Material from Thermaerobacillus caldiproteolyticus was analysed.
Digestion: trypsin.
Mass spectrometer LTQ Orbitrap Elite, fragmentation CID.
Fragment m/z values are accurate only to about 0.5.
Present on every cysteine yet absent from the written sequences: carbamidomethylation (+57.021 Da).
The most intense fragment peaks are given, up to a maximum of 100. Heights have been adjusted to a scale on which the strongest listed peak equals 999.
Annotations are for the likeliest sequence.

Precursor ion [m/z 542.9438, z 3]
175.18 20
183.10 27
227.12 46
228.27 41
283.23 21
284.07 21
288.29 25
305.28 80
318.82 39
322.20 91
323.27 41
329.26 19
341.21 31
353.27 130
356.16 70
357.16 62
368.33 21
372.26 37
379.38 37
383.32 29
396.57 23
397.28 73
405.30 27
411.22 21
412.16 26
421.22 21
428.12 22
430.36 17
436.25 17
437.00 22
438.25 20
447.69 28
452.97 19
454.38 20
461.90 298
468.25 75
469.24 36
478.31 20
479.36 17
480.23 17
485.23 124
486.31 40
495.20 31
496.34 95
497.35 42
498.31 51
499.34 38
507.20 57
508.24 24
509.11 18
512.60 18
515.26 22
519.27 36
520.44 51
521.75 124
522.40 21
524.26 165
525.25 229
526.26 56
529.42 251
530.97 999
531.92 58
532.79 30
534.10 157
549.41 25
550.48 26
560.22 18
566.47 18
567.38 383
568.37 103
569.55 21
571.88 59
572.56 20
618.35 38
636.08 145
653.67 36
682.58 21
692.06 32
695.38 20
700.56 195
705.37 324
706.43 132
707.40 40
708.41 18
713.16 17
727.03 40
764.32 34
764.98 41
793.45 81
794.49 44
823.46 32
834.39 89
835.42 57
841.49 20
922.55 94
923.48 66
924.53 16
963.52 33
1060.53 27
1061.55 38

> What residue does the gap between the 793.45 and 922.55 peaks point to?
Measured gap 129.10 versus residue mass 129.04: a match to glutamate (E).

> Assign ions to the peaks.
y1 175.18; y2 322.20; y5^2+ 353.27; b7^2+ 397.28; b8^2+ 461.90; y3-17 468.25; y3 485.23; y3 13C 486.31; y8-18^2+ 521.75; y4-18 524.26; y4-17 525.25; y4-17 13C 526.26; y8^2+ 530.97; b5 567.38; b5 13C 568.37; b10^2+ 571.88; y10^2+ 636.08; y11^2+ 700.56; y5 705.37; y5 13C 706.43; b7 793.45; b7 13C 794.49; y6 834.39; y6 13C 835.42; b8 922.55; b8 13C 923.48; y7 963.52; y8 1060.53

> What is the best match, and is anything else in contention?
VKEPLPEEYGYFR (confident, 99%)

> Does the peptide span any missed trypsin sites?
Missed cleavage count: 1; located after K2.

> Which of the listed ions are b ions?
b5, b7, b8 and b10.